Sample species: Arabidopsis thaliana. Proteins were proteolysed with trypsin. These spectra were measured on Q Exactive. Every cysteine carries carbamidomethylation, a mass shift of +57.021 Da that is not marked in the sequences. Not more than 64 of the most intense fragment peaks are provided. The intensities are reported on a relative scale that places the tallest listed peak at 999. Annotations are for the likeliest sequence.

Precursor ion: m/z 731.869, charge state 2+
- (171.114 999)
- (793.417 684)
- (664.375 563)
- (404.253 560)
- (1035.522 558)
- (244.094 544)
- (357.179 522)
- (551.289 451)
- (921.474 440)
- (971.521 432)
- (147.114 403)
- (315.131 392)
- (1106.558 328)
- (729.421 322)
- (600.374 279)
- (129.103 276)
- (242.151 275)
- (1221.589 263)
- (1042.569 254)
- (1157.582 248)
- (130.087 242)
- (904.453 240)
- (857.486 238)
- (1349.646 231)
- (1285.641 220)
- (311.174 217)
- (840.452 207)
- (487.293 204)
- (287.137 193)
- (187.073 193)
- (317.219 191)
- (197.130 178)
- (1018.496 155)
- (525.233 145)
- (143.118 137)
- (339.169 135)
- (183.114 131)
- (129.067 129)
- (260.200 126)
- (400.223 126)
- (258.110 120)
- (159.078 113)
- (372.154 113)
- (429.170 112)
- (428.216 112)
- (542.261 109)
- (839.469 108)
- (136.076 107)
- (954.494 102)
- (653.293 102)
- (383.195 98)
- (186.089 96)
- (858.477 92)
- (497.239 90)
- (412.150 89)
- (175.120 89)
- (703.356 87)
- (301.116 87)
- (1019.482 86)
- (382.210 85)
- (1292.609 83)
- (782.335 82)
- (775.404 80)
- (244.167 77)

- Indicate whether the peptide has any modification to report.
  Yes, namely oxidation on M10.

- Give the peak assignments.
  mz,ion
147.114,y1
260.200,y2
317.219,y3
404.253,y4
551.289,y5
664.375,y6
793.417,y7
921.474,y8
1035.522,y9
1106.558,y10
1221.589,y11
1349.646,y13
171.114,b2
242.151,b3
357.179,b4
428.216,b5
542.261,b6
129.103,y1-H2O
130.087,y1-NH3
487.293,y5-CH4SO
600.374,y6-CH4SO
729.421,y7-CH4SO
775.404,y7-H2O
904.453,y8-NH3
971.521,y9-CH4SO
1018.496,y9-NH3
1157.582,y11-CH4SO
1285.641,y13-CH4SO
339.169,b4-H2O
525.233,b6-NH3
653.293,b7-NH3
782.335,b8-NH3
143.118,a2
400.223,a5
129.067,internal GA
159.078,internal AD-CO
186.089,internal AN
187.073,internal AD
244.094,internal GAD
258.110,internal QE
301.116,internal DAN
315.131,internal GADA
372.154,internal NQE

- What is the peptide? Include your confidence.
  IGADANQELM(+15.99)SGIK
Match confidence: 99%
Runners-up: none

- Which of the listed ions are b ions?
  b2, b3, b4, b5 and b6.